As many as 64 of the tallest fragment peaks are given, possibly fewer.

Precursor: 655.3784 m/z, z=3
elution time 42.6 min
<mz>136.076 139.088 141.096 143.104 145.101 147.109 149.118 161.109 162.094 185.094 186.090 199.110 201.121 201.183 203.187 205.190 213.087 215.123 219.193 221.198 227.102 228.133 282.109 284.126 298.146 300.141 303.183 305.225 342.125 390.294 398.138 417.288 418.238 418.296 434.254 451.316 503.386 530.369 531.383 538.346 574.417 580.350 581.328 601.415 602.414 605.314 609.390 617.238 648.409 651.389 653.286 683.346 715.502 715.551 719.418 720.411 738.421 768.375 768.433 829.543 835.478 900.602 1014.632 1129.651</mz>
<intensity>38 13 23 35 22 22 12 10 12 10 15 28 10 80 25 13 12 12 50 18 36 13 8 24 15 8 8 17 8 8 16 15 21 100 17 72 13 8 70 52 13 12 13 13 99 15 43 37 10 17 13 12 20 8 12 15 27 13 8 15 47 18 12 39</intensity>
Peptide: (itraq8)-LIAINANDPEASK(itraq8)
P(correct): 99%
Formula: C72[13C]14H146N22[15N]2O27
Explained intensity: 48%
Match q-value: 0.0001
Protein's organism: Homo sapiens
Residues whose order the peaks leave open: A6-N7
What each peak is: 418.296: b1, 602.414: b3, 451.316: y1, 531.383: b2, 538.346: y2, 835.478: y5, 609.390: y3, 1129.651: b8, 227.102: internal-PE, 738.421: y4, 418.238: y5^2, 715.502: b4, 720.411: y4-H2O, 829.543: b5, 503.386: a2, 228.133: internal-IN, 574.417: a3, 213.087: internal-DP, 1014.632: b7, 185.094: internal-DP-CO

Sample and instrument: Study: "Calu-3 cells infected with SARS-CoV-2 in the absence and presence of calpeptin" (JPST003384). In terms of species, the sample is from Homo sapiens. The protein sample was treated with trypsin for digestion. Spectra from TripleTOF 5600.